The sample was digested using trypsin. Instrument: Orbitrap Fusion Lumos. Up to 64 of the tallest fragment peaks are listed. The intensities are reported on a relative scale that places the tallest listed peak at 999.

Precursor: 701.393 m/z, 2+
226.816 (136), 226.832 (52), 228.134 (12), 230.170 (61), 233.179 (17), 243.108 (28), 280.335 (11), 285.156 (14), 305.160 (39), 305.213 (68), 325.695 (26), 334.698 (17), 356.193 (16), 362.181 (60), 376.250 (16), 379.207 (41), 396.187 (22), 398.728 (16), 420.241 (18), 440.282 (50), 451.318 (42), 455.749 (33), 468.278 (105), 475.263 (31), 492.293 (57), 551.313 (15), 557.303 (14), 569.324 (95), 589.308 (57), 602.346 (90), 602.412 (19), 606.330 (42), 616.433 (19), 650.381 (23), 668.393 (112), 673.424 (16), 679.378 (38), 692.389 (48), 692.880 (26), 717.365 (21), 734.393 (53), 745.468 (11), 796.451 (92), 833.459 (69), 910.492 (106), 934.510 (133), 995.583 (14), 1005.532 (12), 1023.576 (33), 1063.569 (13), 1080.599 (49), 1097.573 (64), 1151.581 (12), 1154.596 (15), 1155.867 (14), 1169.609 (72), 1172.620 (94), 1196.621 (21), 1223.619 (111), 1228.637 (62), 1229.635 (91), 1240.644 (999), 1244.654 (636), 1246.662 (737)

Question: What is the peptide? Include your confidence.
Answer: (tmtpro)-YTVQNLGFR [confident, 99%]

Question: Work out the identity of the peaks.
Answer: 285.156 (internal NLG) | 305.160 (y2-NH3) | 305.213 (intact tag) | 356.193 (internal QNL) | 362.181 (y3-NH3) | 379.207 (y3) | 440.282 (a1) | 468.278 (b1) | 475.263 (y4-NH3) | 492.293 (y4) | 551.313 (b2-H2O) | 569.324 (b2) | 589.308 (y5-NH3) | 606.330 (y5) | 650.381 (b3-H2O) | 668.393 (b3) | 692.389 (precursor-H2O^2+) | 692.880 (precursor-NH3^2+) | 717.365 (y6-NH3) | 734.393 (y6) | 796.451 (b4) | 833.459 (y7) | 910.492 (b5) | 934.510 (y8) | 995.583 (a6) | 1023.576 (b6) | 1063.569 (b7-NH3) | 1080.599 (b7)

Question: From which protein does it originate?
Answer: Sulfatase-modifying factor enzyme-like domain-containing protein (Bd2607, Q6MK09), residues 236 to 244.

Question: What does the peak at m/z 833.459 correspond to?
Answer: The ion observed at m/z 833.459 is y7. It represents the last 7 residues (VQNLGFR), charge 1+.

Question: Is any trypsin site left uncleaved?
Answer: No site was missed.